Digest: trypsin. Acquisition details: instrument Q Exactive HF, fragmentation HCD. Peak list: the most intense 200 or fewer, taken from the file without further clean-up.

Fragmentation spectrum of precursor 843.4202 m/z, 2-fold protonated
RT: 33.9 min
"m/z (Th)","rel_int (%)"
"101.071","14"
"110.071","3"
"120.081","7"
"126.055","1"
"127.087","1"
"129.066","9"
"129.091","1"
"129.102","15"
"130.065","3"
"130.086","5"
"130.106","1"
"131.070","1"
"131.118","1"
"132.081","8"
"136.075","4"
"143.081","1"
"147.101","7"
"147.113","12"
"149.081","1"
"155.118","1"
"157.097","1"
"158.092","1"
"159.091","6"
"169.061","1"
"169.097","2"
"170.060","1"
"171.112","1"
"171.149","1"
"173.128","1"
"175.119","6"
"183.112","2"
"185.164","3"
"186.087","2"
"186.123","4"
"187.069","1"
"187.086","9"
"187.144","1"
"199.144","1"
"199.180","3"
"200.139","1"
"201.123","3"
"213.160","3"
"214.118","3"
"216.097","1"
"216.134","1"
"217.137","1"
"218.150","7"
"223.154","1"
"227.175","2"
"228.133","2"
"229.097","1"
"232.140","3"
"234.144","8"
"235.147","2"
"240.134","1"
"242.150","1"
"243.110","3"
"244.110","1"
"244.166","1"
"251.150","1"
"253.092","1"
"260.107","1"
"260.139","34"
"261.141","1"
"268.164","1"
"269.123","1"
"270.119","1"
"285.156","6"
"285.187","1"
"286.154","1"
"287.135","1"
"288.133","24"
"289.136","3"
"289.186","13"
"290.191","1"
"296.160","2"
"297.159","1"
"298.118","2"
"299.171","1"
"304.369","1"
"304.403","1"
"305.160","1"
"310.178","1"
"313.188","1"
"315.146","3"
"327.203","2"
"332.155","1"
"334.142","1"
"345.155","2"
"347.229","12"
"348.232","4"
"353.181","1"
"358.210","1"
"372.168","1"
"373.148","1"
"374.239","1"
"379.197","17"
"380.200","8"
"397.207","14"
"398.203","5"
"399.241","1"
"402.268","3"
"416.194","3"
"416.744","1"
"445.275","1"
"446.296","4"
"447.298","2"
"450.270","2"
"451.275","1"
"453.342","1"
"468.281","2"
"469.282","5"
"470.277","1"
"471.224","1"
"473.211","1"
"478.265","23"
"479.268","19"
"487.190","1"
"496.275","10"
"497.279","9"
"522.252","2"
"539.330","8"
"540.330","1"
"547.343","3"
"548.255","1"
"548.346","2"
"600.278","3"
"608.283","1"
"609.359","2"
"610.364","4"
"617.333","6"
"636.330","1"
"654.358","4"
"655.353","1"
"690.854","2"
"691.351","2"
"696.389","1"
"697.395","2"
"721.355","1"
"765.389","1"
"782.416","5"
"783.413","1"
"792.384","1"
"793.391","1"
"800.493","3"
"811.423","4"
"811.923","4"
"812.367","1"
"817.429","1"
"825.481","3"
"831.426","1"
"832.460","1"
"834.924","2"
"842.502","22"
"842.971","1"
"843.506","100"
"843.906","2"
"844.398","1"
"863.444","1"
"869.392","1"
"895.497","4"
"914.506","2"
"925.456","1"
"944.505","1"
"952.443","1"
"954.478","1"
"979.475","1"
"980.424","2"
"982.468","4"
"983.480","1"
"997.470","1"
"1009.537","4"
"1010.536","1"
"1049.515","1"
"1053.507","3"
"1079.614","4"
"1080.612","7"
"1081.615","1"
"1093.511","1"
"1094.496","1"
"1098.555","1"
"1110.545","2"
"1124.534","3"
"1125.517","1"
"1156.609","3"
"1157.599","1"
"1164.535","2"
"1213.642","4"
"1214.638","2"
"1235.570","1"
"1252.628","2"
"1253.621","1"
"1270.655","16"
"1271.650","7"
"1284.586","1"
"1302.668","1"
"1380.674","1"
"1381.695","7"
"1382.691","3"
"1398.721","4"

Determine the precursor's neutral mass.
First m/z − 1.00728, then × 2: 1684.826 Da.

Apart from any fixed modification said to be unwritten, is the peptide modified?
No, nothing to report.

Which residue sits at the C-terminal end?
The residue is lysine (K).

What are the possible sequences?
  TWQGGFNLQDHIAAK: almost certain, 99%

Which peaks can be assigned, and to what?
- 101.071: immonium Q
- 110.071: immonium H
- 120.081: immonium F
- 129.102: y1-H2O+
- 130.086: y1-NH3+
- 130.106: y1-H2O+ isotope
- 143.081: int(AA)
- 147.113: y1+
- 158.092: int(QG-CO)
- 159.091: immonium W
- 186.087: int(QG)
- 200.139: y2-H2O+
- 201.123: y2-NH3+
- 218.150: y2+
- 223.154: int(HI-CO)
- 228.133: int(NL)
- 242.150: int(LQ)
- 243.110: int(QGG)
- 251.150: int(HI)
- 253.092: int(DH)
- 260.139: a2+
- 261.141: a2+ isotope
- 288.133: b2+
- 289.136: b2+ isotope
- 289.186: y3+
- 290.191: y3+ isotope
- 315.146: int(WQ)
- 372.168: int(WQG)
- 402.268: y4+
- 416.194: b3+
- 473.211: b4+
- 496.275: y9-H2O++
- 539.330: y5+
- 540.330: y5+ isotope
- 654.358: y6+
- 690.854: y13-H2O++
- 691.351: y13-H2O++ isotope
- 765.389: y7-NH3+
- 782.416: y7+
- 783.413: y7+ isotope
- 895.497: y8+
- 1009.537: y9+
- 1010.536: y9+ isotope
- 1156.609: y10+
- 1213.642: y11+
- 1214.638: y11+ isotope
- 1252.628: y12-H2O+
- 1253.621: y12-H2O+ isotope
- 1270.655: y12+
- 1271.650: y12+ isotope
- 1284.586: b11+
- 1381.695: y13-NH3+
- 1382.691: y13-NH3+ isotope
- 1398.721: y13+

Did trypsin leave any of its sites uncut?
Zero missed sites.

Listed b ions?
b2, b3, b4 and b11.

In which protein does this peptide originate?
Starch synthase catalytic domain-containing protein (PCOR1329_LOCUS77910, A0ABN9XM02, Prorocentrum cordatum), residues 236 to 250.